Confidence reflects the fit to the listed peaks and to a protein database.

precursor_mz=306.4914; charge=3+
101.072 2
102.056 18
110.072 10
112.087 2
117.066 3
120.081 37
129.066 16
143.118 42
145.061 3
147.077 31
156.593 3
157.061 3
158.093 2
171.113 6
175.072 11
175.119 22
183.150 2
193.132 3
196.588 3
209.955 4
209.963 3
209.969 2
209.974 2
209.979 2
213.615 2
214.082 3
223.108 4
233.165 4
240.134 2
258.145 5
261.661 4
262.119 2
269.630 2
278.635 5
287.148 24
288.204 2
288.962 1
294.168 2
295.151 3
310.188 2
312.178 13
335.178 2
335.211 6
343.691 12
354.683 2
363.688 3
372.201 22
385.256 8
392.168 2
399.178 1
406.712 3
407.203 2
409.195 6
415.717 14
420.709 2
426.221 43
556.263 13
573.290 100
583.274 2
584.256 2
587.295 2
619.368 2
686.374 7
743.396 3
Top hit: SSGLFNHR (prob. 99%)
Calculated monoisotopic mass: 916.4515 Da
Precursor mass error: +0.9 ppm
Share of listed intensity explained: 82%
Backbone bonds with an ion: 7 of 7
Protein match: Zinc finger and SCAN domain-containing protein 9 (ZSCAN9, O15535)
Location: 294-301
Taxon: Homo sapiens
Measured neutral mass: 916.452 Da
Order not fixed by the main ion series: none
Annotation: y1 175.119, y2 312.178, y2++ 156.593, y3 426.221, y3++ 213.615, y4 573.290, y4++ 287.148, y5 686.374, y5++ 343.691, y6 743.396, y6++ 372.201, y7++ 415.717, b2 175.072, y1-NH3 158.093, y2-H2O 294.168, y2-NH3 295.151, y3-NH3 409.195, y4-NH3 556.263, y4-NH3++ 278.635, y5-NH3++ 335.178, y6-NH3++ 363.688, y7-H2O++ 406.712, y7-NH3++ 407.203, b2-H2O 157.061, b3-H2O 214.082, a2 147.077, int. SG-CO 117.066, int. GL-CO 143.118, int. SG 145.061, int. GL 171.113, int. SGL-H2O 240.134, int. SGL 258.145, int. FN 262.119, int. FNH 399.178, H immonium 110.072, R-NH3 immonium 112.087, F immonium 120.081

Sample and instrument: Derived from Homo sapiens. Sample details: strain: U2OS; material: cells; method: Q Exactive HF; fraction: F5. Protein digestion was performed with trypsin. Fragmentation method: HCD.